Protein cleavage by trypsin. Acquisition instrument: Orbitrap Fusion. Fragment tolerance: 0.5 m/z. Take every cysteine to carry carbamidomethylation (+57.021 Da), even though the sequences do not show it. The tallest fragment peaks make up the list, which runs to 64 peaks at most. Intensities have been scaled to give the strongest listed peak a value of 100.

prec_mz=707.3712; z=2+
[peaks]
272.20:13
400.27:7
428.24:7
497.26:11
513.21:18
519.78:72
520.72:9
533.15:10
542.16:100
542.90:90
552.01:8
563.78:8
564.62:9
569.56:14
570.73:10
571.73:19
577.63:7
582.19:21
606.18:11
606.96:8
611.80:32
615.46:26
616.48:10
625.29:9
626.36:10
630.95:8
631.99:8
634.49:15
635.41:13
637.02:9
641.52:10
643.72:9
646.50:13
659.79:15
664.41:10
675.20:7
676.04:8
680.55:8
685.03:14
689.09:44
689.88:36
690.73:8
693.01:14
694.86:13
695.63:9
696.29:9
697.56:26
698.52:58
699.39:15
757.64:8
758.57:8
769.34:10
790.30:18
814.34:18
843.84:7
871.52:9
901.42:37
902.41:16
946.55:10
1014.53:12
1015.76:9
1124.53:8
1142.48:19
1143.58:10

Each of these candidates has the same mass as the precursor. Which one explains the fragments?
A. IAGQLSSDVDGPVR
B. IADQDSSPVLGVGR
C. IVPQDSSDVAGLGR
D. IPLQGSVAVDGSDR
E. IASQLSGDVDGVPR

E
Count the b and y ions that match: 6 for A, 6 for B, 0 for C, 2 for D and 13 for E.

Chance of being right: 99%
Marked peaks: y2 or b3 (272.20), b4 (400.27), y4 (428.24), b5 (513.21), y11²⁺ (571.73), b6-H2O (582.19), y12²⁺ (615.46), y6-NH3 (625.29), precursor-H2O²⁺ (698.52), y8 (814.34), b9 (871.52), y9 (901.42), y9 isotope (902.41), y10 (1014.53), y11 or b12 (1142.48)